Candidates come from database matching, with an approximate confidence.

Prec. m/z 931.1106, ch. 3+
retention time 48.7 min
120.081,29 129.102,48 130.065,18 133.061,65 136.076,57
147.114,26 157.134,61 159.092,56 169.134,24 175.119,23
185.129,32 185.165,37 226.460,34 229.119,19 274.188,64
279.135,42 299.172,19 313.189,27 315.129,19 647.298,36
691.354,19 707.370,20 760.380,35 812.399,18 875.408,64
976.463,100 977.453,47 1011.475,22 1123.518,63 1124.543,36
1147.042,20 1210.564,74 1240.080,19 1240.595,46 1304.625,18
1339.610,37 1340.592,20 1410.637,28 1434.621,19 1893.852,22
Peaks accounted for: 976.463: y8 | 1210.564: y10 | 875.408: y7 | 274.188: y2 | 1123.518: y9 | 157.134: a2 | 159.092: imm(W) | 1339.610: y11 | 647.298: y5 | 760.380: y6 | 185.129: b2 | 120.081: imm(F) | 1410.637: y12 | 313.189: b3 | 175.119: y1 | 1893.852: y16 | 1011.475: y17^2 | 1147.042: y20^2 | 229.119: internal DL | 299.172: internal IQG | 1240.080: y22^2 | 691.354: b13^2 | 315.129: internal QGE
Best candidate: AIQGETGIKPEWAAESFTDLEEDVR
Assignment confidence: 0.90
Modified residues: none; Elemental formula: C122H187N31O44; Calculated mass: 2790.3348 Da; Error: -8.9 ppm; Share of listed intensity explained: 61%; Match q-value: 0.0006; Observed mass: 2790.310 Da; Residues the ladder does not order: A1-I2, G4-E5, T6-I8, P10-A13, E21-D23

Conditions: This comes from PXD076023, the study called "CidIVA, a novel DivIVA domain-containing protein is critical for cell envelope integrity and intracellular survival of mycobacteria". Sample conditions: organism: Mycobacterium smegmatis; material: cell lysate immunoprecipitate; treatment: anti-FLAG pull-down; time: 12 h growth. Digestion protease: trypsin. The spectra come from orbitrap, and fragmentation was by HCD.